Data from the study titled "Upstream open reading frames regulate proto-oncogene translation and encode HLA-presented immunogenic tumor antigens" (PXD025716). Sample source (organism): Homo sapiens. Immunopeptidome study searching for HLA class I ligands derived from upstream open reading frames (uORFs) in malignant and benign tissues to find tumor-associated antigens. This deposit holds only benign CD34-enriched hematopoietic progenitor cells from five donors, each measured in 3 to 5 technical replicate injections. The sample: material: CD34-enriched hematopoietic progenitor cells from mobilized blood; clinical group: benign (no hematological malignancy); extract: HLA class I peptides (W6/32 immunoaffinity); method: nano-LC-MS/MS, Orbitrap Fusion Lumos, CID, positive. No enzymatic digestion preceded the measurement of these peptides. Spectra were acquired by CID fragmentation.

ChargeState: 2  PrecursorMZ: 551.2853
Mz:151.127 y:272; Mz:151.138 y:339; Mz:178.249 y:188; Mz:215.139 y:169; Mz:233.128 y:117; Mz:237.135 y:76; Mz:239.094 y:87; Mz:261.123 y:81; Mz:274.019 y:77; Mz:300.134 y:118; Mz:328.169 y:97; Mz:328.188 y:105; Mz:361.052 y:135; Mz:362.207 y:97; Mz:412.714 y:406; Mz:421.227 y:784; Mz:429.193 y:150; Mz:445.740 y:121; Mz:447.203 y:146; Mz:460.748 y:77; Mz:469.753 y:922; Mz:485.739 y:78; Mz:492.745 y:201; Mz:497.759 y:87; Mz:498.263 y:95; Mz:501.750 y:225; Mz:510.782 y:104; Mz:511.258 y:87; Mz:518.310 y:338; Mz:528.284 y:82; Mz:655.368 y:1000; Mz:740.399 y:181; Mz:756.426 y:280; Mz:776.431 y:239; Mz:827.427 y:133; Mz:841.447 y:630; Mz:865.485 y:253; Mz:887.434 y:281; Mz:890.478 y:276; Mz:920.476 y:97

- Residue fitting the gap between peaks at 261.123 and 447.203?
  That is a gap of 186.080, so it matches tryptophan (W) (residue mass 186.079).

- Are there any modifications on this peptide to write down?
  Negative.

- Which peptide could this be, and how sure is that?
  YPWHRFPV
Match confidence: firm
Alternatives: none in contention

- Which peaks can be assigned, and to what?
  215.14 = y2, 233.13 = a2, 261.12 = b2, 328.19 = y5++, 362.21 = y3, 412.71 = y6-NH3++, 421.23 = y6++, 429.19 = b3-H2O, 447.20 = b3, 469.75 = y7++, 492.75 = b7++, 518.31 = y4, 655.37 = y5, 841.45 = y6, 887.43 = b6

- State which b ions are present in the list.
  b2, b3, b6 and b7.

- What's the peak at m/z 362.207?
  Ion: y3. m/z: 362.207. Corresponds to the last 3 residues (FPV), charge 1+.